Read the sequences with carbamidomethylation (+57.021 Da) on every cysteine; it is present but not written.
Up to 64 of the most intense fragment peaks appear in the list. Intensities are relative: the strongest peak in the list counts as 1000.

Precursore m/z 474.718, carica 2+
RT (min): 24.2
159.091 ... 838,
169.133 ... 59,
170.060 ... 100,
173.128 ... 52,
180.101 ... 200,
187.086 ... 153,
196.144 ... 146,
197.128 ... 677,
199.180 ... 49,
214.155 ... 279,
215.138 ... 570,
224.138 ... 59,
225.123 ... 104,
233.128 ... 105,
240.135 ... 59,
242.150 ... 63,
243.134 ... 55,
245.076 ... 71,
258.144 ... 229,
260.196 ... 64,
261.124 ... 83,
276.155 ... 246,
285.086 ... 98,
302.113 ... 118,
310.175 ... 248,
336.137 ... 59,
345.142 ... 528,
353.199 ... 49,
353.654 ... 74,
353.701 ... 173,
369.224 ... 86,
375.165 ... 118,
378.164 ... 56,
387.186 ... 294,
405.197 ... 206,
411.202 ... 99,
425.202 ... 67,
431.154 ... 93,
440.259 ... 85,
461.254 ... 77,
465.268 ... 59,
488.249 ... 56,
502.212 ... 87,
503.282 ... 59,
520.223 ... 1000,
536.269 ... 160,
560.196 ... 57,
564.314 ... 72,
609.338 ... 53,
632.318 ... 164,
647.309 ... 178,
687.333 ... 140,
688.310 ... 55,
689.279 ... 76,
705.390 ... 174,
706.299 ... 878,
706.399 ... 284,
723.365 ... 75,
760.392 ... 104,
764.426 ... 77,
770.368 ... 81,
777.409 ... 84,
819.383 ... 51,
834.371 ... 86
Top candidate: ELWDEEK [98%]
Elemental formula: C42H61N9O16
Calculated monoisotopic mass: 947.4236 Da
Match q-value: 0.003
Protein match: Oxysterol-binding protein homolog 4 (KES1, P35844)
Residues: 424-430
Residues whose order the peaks leave open: E6-K7
Annotation: y2 at 276.16 | y3 at 405.20 | y4 at 520.22 | y5 at 706.30 | y5^2+ at 353.65 | y6 at 819.38 | b2 at 243.13 | y2-18 at 258.14 | y3-18 at 387.19 | y4-18 at 502.21 | y5-17 at 689.28 | y5-17^2+ at 345.14 | b2-18 at 225.12 | b3-18 at 411.20 | a2 at 215.14 | internal DE at 245.08 | internal WD at 302.11 | internal WDE at 431.15 | internal WDEE at 560.20 | Imm-W at 159.09

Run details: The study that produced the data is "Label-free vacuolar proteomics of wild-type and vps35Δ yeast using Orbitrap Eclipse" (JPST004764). Derived from Saccharomyces cerevisiae. The protease here was trypsin. The peptide ions were fragmented by HCD; the mass spectrometer was Orbitrap Eclipse.